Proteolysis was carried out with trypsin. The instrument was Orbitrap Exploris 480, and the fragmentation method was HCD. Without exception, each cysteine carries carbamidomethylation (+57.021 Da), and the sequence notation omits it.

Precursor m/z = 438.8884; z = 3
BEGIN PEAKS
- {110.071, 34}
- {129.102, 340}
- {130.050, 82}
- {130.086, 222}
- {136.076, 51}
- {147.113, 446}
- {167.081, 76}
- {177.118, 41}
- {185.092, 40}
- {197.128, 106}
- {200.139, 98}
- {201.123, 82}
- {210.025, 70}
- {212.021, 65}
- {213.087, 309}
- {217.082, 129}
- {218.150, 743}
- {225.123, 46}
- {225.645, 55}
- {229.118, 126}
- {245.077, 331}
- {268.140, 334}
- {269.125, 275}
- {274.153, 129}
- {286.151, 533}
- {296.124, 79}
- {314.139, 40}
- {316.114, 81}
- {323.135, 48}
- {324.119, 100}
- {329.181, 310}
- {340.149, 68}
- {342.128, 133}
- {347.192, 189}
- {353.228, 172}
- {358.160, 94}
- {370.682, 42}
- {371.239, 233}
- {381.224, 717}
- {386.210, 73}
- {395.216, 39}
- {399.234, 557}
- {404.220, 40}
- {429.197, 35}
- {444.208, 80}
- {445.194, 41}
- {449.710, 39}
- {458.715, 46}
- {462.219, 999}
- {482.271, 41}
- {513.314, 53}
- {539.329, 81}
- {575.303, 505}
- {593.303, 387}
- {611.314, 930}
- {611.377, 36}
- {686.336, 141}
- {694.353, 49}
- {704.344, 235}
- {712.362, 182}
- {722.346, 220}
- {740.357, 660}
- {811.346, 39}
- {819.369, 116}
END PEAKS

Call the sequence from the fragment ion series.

Taking the precursor at m/z 438.8884 with its charge of 3+, we get a neutral mass of 1313.643 Da.

y ladder as read from the C-terminus, with water plus a proton (19.018) as the base:
y1 147.113: +128.095 = K
y2 218.150: +71.037 = A
y3 347.192: +129.042 = E
y4 462.219: +115.027 = D
y5 575.303: +113.084 = L/I
y6 704.344: +129.041 = E
y7 819.369: +115.025 = D
Intact peptide (MH+) less the final y ion: 495.28 = a gap, left open

b-ion series, N-terminus onward, starting at 1.007 (a proton):
b2 286.151: +285.144 = a gap consistent with E + R, or V + W
b3 399.234: +113.083 = L/I
b5 611.314: +212.080 = a gap consistent with D + P
b6 740.357: +129.043 = E

Given the precursor mass, the b ion at 399.234 and the y ion at 819.369 break bonds that are 97.05 apart: P

Putting the steps together: <gap 285.144>LPDELDEAK. This is not a full sequence. Mass does not tell L from I, so L stands for either.

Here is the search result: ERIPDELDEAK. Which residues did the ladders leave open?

Gap 285.144 -> ER (285.144)
Whole peptide: calculated 1313.646 Da, measured 1313.643.

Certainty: near certain
Interpreted peaks:
m/z 129.102: y1-H2O
m/z 130.086: y1-NH3
m/z 147.113: y1
m/z 185.092: internal PD-CO
m/z 200.139: y2-H2O
m/z 201.123: y2-NH3
m/z 213.087: internal PD
m/z 217.082: internal DE-CO
m/z 218.150: y2
m/z 229.118: internal LD
m/z 245.077: internal DE
m/z 268.140: b2-H2O
m/z 269.125: b2-NH3
m/z 286.151: b2
m/z 316.114: internal DEA
m/z 324.119: internal PDE-H2O
m/z 329.181: y3-H2O
m/z 340.149: internal DEL-H2O
m/z 342.128: internal PDE
m/z 347.192: y3
m/z 358.160: internal DEL
m/z 370.682: b6²⁺
m/z 371.239: a3
m/z 381.224: b3-H2O
m/z 399.234: b3
m/z 429.197: internal LDEA
m/z 444.208: y4-H2O
m/z 445.194: y4-NH3
m/z 449.710: y8-H2O²⁺
m/z 458.715: y8²⁺
m/z 462.219: y4
m/z 482.271: internal RIPD
m/z 575.303: y5
m/z 593.303: y10²⁺
m/z 611.314: b5
m/z 686.336: y6-H2O
m/z 704.344: y6
m/z 712.362: a6
m/z 722.346: b6-H2O
m/z 740.357: b6
m/z 819.369: y7